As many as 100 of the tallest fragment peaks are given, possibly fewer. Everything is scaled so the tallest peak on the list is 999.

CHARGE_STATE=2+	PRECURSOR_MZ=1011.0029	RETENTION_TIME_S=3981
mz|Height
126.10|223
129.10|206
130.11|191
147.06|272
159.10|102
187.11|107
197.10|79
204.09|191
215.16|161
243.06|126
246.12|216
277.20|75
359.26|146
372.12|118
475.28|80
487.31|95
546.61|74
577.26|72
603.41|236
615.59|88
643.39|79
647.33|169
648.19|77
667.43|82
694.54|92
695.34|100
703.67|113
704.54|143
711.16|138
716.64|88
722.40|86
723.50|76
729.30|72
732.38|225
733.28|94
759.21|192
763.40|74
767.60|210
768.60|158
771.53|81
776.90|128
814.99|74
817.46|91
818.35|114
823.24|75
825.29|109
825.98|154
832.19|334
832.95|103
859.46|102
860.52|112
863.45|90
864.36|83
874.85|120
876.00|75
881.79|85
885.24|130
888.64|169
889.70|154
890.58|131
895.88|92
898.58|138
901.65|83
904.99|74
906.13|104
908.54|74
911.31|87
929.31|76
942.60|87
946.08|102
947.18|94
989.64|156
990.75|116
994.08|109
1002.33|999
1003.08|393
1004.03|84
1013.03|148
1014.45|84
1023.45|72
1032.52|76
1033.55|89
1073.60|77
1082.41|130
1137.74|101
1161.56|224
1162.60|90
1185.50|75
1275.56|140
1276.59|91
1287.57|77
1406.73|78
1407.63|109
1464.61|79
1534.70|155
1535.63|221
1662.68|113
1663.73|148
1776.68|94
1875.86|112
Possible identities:
  EIELEDRFENMGAQLVK [99%]
Calculated mass: 2019.9935 Da; Precursor mass error: -1.1 ppm; Cleavages seen: 13 of 16; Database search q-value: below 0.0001
Interpreted peaks: 129.10 y1-H2O+; 147.06 y1+; 215.16 a2+; 243.06 b2+; 246.12 y2+; 359.26 y3+; 372.12 b3+; 487.31 y4+; 615.59 y6+; 704.54 y12++; 729.30 b6+; 832.19 b14++; 860.52 y8+; 885.24 b7+; 888.64 b15++; 989.64 y9+; 990.75 y9+ isotope; 1002.33 parent-H2O++; 1014.45 b8-H2O+; 1032.52 b8+; 1161.56 b9+; 1162.60 b9+ isotope; 1275.56 b10+; 1276.59 b10+ isotope; 1406.73 b11+; 1407.63 y12+; 1534.70 b13+; 1662.68 b14+

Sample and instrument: Digest: trypsin. Spectra from Orbitrap Fusion, fragmentation method HCD. The fragment scans are low resolution (about ±0.5 m/z).